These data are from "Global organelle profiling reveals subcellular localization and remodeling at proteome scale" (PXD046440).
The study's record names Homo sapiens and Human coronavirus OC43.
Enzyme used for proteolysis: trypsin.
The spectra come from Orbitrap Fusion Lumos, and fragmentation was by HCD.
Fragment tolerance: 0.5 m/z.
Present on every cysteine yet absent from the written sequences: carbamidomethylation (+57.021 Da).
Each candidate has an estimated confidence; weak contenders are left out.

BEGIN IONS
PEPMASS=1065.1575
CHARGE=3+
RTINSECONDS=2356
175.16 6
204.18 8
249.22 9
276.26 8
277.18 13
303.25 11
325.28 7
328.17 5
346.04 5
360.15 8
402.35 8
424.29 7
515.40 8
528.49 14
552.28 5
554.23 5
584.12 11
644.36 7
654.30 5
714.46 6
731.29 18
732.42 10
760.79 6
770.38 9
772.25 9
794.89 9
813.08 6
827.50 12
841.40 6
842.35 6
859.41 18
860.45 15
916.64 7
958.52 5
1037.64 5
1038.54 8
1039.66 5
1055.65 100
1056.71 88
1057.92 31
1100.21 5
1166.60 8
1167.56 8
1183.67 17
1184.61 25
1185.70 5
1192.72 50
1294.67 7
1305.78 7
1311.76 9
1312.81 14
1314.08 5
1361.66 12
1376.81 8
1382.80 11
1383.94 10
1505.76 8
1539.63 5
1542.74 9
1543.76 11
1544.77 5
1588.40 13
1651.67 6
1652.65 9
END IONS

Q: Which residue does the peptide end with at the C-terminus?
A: Arginine, i.e. R.

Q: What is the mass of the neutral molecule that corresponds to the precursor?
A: 3192.451 Da. Working: subtract the proton mass 1.00728 from the m/z, then multiply by 3.

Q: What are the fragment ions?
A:
mz,ion
175.16,y1
303.25,y2
402.35,y3
515.40,y4
644.36,y5
859.41,y7
958.52,y8
1055.65,y9
528.49,y9++
1183.67,y10
1311.76,y11
1382.80,y12
1542.74,y13
772.25,y13++
277.18,b2
424.29,b3
552.28,b4
325.28,b5++
1651.67,b14
714.46,y6-NH3
1037.64,y9-H2O
1038.54,y9-NH3
1166.60,y10-NH3
1294.67,y11-NH3
1312.81,y23-H2O++
1376.81,y24-H2O++
760.79,b13-H2O++
249.22,a2
1039.66,y9-NH3 M+1
1383.94,y12 M+1

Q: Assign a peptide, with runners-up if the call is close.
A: FEFQPHM[+15.9949]GDM[+15.9949]ASQLCAQQPVQSELVQR
Confidence in the match: secure, 99%
Lower-ranked matches: none found